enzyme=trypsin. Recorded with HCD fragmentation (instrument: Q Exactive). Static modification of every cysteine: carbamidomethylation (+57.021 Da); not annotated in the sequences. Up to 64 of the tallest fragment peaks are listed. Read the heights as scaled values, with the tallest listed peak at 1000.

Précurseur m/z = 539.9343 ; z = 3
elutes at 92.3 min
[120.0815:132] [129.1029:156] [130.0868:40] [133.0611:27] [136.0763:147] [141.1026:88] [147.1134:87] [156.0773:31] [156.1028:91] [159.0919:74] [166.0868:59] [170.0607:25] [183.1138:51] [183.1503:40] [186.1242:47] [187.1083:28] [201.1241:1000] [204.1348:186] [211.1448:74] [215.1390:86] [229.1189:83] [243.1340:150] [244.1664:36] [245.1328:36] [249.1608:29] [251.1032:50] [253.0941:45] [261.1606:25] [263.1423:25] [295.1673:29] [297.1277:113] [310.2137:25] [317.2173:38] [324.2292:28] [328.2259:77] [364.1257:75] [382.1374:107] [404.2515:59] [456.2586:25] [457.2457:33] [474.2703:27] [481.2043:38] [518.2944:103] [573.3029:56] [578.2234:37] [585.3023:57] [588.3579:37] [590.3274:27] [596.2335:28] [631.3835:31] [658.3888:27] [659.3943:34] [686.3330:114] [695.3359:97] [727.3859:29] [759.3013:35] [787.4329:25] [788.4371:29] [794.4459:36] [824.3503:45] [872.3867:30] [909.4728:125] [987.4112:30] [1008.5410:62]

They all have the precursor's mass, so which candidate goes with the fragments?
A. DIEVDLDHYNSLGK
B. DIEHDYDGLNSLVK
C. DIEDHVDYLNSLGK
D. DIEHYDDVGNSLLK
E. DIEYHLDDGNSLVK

Option C. The matched b and y ions number 7 for A, 4 for B, 14 for C, 5 for D and 3 for E.

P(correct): 99%
Explained peaks:
| m/z | ion |
|---|---|
| 129.10 | y1-H2O |
| 130.09 | y1-NH3 |
| 136.08 | Imm-Y |
| 147.11 | y1 |
| 186.12 | y2-H2O |
| 187.11 | y2-NH3 |
| 201.12 | a2 |
| 204.13 | y2 |
| 215.14 | int. IE-CO |
| 229.12 | b2 |
| 243.13 | int. IE |
| 253.09 | int. DH |
| 317.22 | y3 |
| 364.13 | int. EDH-H2O |
| 382.14 | int. EDH |
| 404.25 | y4 |
| 481.20 | int. EDHV |
| 518.29 | y5 |
| 573.30 | y10^2+ |
| 631.38 | y6 |
| 686.33 | y12-H2O^2+ |
| 695.34 | y12^2+ |
| 794.45 | y7 |
| 824.35 | b7 |
| 909.47 | y8 |
| 987.41 | b8 |
| 1008.54 | y9 |
Probably mixed in: NKLNDLEEALQQAK (3+, m/z 538.62): y4 474.27, b5 585.30, y6 658.39, y7 787.43